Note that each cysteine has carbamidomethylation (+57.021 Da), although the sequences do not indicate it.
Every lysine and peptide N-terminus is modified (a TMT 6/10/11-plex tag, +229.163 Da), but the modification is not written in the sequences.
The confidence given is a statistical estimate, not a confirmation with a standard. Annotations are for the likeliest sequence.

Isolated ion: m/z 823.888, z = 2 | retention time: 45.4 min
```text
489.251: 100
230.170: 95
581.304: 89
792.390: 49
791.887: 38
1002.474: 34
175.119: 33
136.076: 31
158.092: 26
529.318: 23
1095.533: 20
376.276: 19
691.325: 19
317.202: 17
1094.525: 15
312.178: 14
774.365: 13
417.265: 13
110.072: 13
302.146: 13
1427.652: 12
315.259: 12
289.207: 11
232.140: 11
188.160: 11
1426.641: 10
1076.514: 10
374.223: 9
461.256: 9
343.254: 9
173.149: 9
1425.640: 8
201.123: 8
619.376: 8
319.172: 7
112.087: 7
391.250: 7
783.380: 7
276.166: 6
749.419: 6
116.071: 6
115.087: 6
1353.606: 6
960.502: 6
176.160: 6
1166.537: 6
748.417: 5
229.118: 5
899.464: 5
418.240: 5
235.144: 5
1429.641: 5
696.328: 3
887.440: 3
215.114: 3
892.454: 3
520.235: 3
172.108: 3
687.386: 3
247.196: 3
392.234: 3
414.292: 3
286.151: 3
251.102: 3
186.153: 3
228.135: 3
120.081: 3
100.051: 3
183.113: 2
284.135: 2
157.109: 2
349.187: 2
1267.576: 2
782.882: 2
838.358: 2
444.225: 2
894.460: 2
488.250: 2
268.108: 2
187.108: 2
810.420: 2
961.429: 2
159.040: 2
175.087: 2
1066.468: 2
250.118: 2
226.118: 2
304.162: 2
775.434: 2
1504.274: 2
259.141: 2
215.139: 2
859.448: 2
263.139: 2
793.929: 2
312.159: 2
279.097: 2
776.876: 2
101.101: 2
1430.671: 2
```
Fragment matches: 112.087 [immonium R-NH3] | 136.076 [immonium Y] | 157.109 [y1-H2O] | 158.092 [y1-NH3] | 175.119 [y1] | 187.108 [internal VS] | 201.123 [internal ID-CO] | 215.114 [y2-NH3] | 229.118 [internal ID] | 230.170 [cleaved tag] | 232.140 [y2] | 235.144 [internal YV-CO] | 251.102 [internal DY-CO] | 263.139 [internal YV] | 279.097 [internal DY] | 289.207 [a1] | 302.146 [y3-NH3] | 317.202 [b1] | 319.172 [y3] | 374.223 [b2] | 418.240 [y4] | 461.256 [a3] | 489.251 [b3] | 581.304 [y5] | 691.325 [b4] | 696.328 [y6] | 774.365 [b5-CH4SO] | 791.887 [precursor-CH4SO++] | 792.390 [y7-NH3] | 838.358 [b5] | 887.440 [b6-CH4SO] | 892.454 [y8-CH4SO] | 1002.474 [b7-CH4SO] | 1066.468 [b7] | 1094.525 [y9-CH4SO] | 1095.533 [y9-CH4SO 13C]
First choice: SGDW[Oxidation]M[Oxidation]IDYVSGR
Match probability: 0.90
Chemical formula: C68[13C]4H108N17[15N]O24S | Matched intensity: 68% | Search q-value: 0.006 | From protein: Glycogen debranching enzyme (Agl, F8VPN4) | Protein's organism: Mus musculus | Measured neutral mass: 1645.761 Da | Order not fixed by the main ion series: none

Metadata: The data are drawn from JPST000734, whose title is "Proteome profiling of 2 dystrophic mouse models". organism=Mus musculus. The sample: strain: C57BL/6 background; material: tibialis anterior muscle; health: mixed: healthy and Duchenne muscular dystrophy models; time: 16 weeks of age; multiplexed genotypes: wild type, mdx, mdx52 (3 mice each); fraction: IEF fraction 16. The enzyme used for digestion was trypsin. Measured on Q Exactive (HCD).